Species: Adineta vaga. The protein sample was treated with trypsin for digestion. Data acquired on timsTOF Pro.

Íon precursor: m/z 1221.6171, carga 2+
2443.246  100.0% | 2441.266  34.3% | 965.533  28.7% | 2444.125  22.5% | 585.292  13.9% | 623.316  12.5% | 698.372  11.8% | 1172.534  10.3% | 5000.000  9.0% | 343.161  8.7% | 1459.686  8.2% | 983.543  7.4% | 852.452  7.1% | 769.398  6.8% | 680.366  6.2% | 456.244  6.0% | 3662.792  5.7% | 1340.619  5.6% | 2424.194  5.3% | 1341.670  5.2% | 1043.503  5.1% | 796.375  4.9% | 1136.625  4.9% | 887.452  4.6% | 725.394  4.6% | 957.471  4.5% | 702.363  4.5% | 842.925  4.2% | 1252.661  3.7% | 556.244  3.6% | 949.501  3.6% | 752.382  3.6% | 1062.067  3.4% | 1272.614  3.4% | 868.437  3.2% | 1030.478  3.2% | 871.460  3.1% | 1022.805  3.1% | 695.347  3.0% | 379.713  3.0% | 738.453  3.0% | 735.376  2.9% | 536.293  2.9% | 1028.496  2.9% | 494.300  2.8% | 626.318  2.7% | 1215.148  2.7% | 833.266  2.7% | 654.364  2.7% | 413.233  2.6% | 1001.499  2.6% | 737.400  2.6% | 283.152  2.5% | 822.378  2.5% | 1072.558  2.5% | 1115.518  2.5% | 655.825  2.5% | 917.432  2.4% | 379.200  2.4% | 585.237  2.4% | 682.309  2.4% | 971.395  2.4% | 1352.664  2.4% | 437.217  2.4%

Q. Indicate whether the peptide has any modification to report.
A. None.

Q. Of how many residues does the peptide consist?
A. A total of 21 residues.

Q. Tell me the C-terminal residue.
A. Residue: arginine (R).

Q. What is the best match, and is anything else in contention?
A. DNLIELATISTVESFWSVFDR
Confidence: 99%
Could also be: none close

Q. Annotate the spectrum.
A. 343.16 b3 | 437.22 y3 | 456.24 b4 | 536.29 y4 | 585.29 b5 | 623.32 y5 | 680.37 b6-H2O | 698.37 b6 | 752.38 b7-NH3 | 769.40 b7 | 852.45 b8-H2O | 965.53 b9-H2O | 983.54 b9 | 1043.50 y8 | 1172.53 y9 | 1252.66 b12-H2O | 1459.69 y12

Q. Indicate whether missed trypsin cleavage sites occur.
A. Count: 0.